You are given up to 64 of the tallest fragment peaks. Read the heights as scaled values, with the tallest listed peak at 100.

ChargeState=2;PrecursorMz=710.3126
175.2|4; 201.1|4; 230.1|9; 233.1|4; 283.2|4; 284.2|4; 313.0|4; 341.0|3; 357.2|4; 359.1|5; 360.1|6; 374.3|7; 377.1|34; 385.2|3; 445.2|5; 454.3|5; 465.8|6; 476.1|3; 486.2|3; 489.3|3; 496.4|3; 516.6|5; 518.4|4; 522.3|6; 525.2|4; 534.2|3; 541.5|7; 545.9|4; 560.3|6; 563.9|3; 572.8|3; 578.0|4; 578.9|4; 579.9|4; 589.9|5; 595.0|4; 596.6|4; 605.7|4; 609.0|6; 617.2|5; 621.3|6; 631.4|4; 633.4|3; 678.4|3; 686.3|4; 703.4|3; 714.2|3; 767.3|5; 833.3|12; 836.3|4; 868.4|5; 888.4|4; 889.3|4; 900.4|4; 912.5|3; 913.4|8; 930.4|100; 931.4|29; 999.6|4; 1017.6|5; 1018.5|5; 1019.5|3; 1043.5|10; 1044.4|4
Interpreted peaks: y8 = 930.4, b3 = 377.1, y8 M+1 = 931.4, y7 = 833.3, y9 = 1043.5, b2 = 230.1, y8-NH3 = 913.4, y3 = 374.3, b3-NH3 = 360.1, b3-H2O = 359.1, y5 = 617.2, a8 = 889.3, y9 M+1 = 1044.4, y1 = 175.2, b8-NH3 = 900.4, y3-NH3 = 357.2, y8-H2O = 912.5
Likeliest peptide: DNM(+15.99)LPSENEAQR
How sure: 99%
Modifications: oxidation on M3
Calculated monoisotopic mass: 1418.6096 Da
Source protein: Serine aminopeptidase S33 domain-containing protein (A0A3Q7EMS3)
Neutral mass: 1418.611 Da
Order not shown by the fragments: D1-N2, S6-E7, N8-E9, A10-Q11

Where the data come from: The analysed material came from Solanum lycopersicum. For digestion, trypsin was used. Mass spectrometer: Orbitrap Exploris 480. Fragment masses are of low resolution, good to about 0.5 m/z.